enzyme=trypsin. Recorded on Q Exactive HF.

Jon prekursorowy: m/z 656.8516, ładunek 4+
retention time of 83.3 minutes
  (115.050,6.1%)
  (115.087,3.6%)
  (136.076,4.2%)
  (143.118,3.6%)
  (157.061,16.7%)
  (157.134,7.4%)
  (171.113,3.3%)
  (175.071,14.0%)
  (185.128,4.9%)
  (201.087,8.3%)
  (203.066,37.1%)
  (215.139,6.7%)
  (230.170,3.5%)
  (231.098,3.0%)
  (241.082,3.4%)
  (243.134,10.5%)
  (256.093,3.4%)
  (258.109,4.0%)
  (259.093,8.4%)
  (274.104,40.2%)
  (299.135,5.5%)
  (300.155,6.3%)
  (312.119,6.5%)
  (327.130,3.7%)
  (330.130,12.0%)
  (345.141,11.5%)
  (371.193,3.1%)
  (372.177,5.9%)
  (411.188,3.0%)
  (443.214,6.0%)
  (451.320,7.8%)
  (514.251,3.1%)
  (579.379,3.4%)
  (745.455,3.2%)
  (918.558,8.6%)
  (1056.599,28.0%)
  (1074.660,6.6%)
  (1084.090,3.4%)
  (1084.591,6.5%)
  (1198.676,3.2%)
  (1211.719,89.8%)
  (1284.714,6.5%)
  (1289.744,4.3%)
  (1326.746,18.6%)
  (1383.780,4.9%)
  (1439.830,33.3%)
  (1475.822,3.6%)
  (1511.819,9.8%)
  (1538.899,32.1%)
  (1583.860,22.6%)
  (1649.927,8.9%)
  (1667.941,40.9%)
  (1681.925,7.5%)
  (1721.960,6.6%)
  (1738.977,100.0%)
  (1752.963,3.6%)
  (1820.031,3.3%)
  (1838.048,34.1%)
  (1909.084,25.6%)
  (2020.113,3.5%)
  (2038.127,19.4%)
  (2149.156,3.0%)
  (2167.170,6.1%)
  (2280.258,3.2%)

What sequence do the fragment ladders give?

The precursor at m/z 656.8516 with charge 4+ has a neutral mass of 2623.377 Da.

y ions read from the C-terminal end; the starting point is water plus a proton (19.018):
y1 451.320: +432.302 = K(+304.21)
y2 579.379: +128.059 = Q
y(n) 918.558: +339.179 = an open gap
y(n) 1074.660: +156.102 = R
y(n) 1211.719: +137.059 = H
y(n) 1326.746: +115.027 = D
y(n) 1439.830: +113.084 = L/I
y(n) 1538.899: +99.069 = V
y(n) 1667.941: +129.042 = E
y(n) 1738.977: +71.036 = A
y(n) 1838.048: +99.071 = V
y(n) 1909.084: +71.036 = A
y(n) 2038.127: +129.043 = E
y(n) 2167.170: +129.043 = E
y(n) 2280.258: +113.088 = L/I
From the last y ion to the intact peptide (MH+): 344.13 = an open gap

From a start of one proton (1.007), the b ions read from the N-terminal end:
b2 203.066: +202.059 = a gap (could be A + M, or D + S, in either order)
b3 274.104: +71.038 = A
b4 345.141: +71.037 = A

Combined: <202.059>AALEEAVAEVLDHR<339.179>QK[TMTpro]. These steps give only the mass of each gap. Read L as L or I.

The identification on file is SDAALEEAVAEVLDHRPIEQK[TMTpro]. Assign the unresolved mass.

202.059 = SD (calculated 202.059)
339.179 = PIE (calculated 339.179)
Calculated mass 2623.378 Da; observed 2623.377 Da.

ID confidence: confident, 99%
Annotation: 451.320 [y1+], 579.379 [y2+], 918.558 [y5+], 1074.660 [y6+], 1211.719 [y7+], 1326.746 [y8+], 1439.830 [y9+], 1538.899 [y10+], 1667.941 [y11+], 1738.977 [y12+], 1838.048 [y13+], 1909.084 [y14+], 2038.127 [y15+], 2167.170 [y16+], 1084.090 [y16++], 2280.258 [y17+], 203.066 [b2+], 274.104 [b3+], 345.141 [b4+], 1649.927 [y11-H2O+], 1721.960 [y12-NH3+], 1820.031 [y13-H2O+], 2020.113 [y15-H2O+], 2149.156 [y16-H2O+], 256.093 [b3-H2O+], 327.130 [b4-H2O+], 175.071 [a2+], 143.118 [int(AV-CO)], 157.134 [int(AL-CO)], 171.113 [int(AV)], 185.128 [int(AL)], 201.087 [int(EA)], 215.139 [int(LE-CO)], 231.098 [int(EE-CO)], 241.082 [int(EE-H2O)], 243.134 [int(LE)], 258.109 [int(EQ)], 259.093 [int(EE)], 300.155 [int(EAV)], 312.119 [int(EEA-H2O)], 330.130 [int(EEA)], 371.193 [int(IEQ)], 372.177 [int(LEE)], 443.214 [int(ALEE)], 1084.591 [y16++ iso1]